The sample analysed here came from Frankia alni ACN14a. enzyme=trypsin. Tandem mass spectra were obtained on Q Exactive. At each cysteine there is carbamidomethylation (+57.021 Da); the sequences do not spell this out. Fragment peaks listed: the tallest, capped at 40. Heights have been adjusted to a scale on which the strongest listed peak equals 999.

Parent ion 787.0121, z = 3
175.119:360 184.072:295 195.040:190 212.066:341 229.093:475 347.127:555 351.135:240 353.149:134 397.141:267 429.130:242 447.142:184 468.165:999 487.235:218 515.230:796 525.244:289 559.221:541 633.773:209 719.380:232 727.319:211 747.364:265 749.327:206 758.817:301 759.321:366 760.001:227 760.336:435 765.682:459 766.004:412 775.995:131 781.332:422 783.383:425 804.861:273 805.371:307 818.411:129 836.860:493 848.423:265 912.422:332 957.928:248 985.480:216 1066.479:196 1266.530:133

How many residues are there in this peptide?
Peptide length = 20 residues.

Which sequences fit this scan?
* NNTDNKGVSYGCHENYLM[Oxidation]AR, 99%

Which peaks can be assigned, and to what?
[(175.119, "y1"), (212.066, "b2-NH3"), (229.093, "b2"), (525.244, "y8^2"), (633.773, "y10^2"), (719.380, "y6-CH4SO"), (758.817, "y12^2"), (759.321, "y12^2 iso1"), (765.682, "p-CH4SO^3"), (781.332, "p-NH3^3"), (783.383, "y6"), (804.861, "y14-CH4SO^2"), (836.860, "y14^2"), (848.423, "y7-CH4SO"), (912.422, "y7"), (957.928, "y16^2"), (985.480, "y8-CH4SO"), (1266.530, "y10")]

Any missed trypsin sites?
It contains 1, located after K6.

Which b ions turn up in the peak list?
b2.

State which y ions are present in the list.
y1, y6, y7, y8, y10, y12, y14 and y16.